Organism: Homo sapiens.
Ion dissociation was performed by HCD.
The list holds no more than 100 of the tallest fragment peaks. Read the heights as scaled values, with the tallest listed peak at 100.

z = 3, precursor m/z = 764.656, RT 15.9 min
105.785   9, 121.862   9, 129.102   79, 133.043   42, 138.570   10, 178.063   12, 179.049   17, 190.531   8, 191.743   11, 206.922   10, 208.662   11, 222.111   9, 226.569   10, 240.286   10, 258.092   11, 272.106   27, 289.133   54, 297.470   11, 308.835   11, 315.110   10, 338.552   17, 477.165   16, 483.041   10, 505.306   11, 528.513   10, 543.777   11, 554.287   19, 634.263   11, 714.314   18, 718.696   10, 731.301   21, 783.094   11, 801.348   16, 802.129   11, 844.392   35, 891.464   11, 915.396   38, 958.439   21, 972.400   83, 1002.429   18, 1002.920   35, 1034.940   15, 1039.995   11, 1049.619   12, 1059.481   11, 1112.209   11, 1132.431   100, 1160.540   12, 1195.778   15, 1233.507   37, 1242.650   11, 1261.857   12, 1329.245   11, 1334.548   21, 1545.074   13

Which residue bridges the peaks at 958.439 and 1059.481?
The interval measures 101.042 and matches threonine (T), residue mass 101.048.

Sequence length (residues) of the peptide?
It has 21 residues.

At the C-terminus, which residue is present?
It is histidine (H).

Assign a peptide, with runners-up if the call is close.
C[Carbamidomethyl]KPC[Carbamidomethyl]GQLNTTC[Carbamidomethyl]GGGSC[Carbamidomethyl]GQGRH (prob. 0.99)

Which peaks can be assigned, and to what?
133.043: a1; 258.092: internal PC[Carbamidomethyl]; 272.106: b2-NH3; 289.133: b2; 554.287: y5; 714.314: y6; 731.301: b6; 801.348: y7; 844.392: b7; 915.396: y9; 958.439: b8; 972.400: y10; 1002.429: y19^2+; 1059.481: b9; 1132.431: y11; 1160.540: b10; 1233.507: y12; 1334.548: y13

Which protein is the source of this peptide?
Keratin, type II cuticular Hb3 (KRT83, P78385), residues 473 to 493.

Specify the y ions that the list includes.
y5, y6, y7, y9, y10, y11, y12, y13 and y19.